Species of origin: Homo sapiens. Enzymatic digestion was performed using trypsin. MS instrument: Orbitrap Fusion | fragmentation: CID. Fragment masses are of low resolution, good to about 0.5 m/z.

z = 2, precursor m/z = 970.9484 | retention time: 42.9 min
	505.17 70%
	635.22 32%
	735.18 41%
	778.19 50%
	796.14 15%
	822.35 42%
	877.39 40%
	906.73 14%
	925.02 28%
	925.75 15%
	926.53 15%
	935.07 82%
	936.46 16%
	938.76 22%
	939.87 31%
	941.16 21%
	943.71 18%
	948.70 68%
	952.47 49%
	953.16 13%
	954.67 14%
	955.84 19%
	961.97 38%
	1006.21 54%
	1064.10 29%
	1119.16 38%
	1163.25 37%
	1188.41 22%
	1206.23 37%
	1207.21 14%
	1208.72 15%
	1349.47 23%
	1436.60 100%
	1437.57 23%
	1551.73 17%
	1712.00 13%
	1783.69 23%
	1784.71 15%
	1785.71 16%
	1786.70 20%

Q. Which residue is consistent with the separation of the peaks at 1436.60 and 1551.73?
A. The difference is 115.13, which corresponds to aspartate (D), residue mass 115.03.

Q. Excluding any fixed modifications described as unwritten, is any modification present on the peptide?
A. Yes. The peptide carries the following: a TMT 6/10/11-plex tag on the N-terminus, carbamidomethylation on C1 and carbamidomethylation on C11.

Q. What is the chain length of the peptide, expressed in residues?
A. 15 residues.

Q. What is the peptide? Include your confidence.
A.
  [+229.1629]-C[+57.0215]DSGEVELSPC[+57.0215]TTTR	99%

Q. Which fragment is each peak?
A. 505.17 b2, 735.18 y6, 778.19 b5, 822.35 y7, 877.39 b6, 935.07 y8, 961.97 p-H2O^2, 1006.21 b7, 1064.10 y9, 1119.16 b8, 1163.25 y10, 1188.41 b9-H2O, 1206.23 b9, 1207.21 b9+i, 1349.47 y12, 1436.60 y13, 1437.57 y13+i, 1551.73 y14